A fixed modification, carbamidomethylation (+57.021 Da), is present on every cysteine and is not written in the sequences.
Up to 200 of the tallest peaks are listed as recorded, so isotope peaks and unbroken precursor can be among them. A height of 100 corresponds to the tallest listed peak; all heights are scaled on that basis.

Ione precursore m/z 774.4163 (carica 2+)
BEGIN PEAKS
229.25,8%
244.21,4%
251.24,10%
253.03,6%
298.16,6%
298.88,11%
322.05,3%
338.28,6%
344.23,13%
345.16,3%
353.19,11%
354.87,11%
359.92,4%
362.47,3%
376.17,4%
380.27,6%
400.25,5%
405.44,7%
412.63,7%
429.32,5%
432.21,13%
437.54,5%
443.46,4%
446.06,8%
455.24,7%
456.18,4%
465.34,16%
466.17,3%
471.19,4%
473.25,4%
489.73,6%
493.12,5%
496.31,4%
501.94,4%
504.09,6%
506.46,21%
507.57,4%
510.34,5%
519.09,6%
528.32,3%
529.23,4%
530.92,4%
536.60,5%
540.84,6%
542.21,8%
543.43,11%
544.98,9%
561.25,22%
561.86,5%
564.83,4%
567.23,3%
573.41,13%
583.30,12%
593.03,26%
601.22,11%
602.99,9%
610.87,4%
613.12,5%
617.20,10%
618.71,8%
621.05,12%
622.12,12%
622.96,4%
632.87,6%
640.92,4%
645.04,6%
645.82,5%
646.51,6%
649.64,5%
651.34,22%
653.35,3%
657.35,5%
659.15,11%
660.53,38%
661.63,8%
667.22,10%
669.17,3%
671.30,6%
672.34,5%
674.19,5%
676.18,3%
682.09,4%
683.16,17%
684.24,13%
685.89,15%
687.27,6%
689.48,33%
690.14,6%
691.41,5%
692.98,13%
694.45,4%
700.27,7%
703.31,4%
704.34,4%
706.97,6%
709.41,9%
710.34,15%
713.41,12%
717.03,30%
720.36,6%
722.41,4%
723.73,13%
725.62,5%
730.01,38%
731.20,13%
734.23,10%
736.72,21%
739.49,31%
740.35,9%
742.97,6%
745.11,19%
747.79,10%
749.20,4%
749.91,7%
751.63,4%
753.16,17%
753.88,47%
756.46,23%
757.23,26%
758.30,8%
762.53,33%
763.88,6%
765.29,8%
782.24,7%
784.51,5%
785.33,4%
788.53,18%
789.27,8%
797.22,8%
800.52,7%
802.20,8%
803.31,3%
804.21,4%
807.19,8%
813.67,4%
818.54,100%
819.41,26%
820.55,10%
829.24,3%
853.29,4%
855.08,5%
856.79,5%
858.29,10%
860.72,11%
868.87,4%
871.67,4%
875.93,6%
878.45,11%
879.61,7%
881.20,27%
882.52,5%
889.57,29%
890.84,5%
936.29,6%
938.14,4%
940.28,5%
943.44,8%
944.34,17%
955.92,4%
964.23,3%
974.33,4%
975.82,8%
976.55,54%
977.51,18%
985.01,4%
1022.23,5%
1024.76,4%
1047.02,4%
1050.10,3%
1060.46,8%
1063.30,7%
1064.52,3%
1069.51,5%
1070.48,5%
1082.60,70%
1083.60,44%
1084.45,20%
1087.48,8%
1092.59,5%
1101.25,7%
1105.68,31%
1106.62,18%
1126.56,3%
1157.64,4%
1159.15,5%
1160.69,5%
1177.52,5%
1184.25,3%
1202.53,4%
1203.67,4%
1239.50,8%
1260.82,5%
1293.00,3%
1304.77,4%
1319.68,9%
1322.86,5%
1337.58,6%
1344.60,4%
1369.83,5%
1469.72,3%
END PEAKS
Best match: VEDVESAPVHALGPK
ID confidence: very high
Close rivals: none in contention
Mods: none; Formula: C68H110N18O23; Error: +12.2 ppm; Bonds covered: 7 of 14; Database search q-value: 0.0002
What each peak is: 229.25 (b2), 244.21 (y2), 344.23 (b3), 602.99 (y12^2), 660.53 (y13^2), 765.29 (p-H2O^2), 818.54 (y8), 819.41 (y8 isotope), 889.57 (y9), 976.55 (y10), 977.51 (y10 isotope), 1105.68 (y11), 1106.62 (y11 isotope), 1304.77 (b13), 1319.68 (y13)

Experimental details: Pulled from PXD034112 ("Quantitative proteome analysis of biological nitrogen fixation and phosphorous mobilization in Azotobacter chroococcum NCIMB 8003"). Recorded for this sample: organism: Azotobacter chroococcum; strain: NCIMB 8003; material: cells. Digest: trypsin. The instrument in this experiment was Orbitrap Fusion; ions were fragmented by CID. Expect fragment mass errors of up to 0.5 m/z.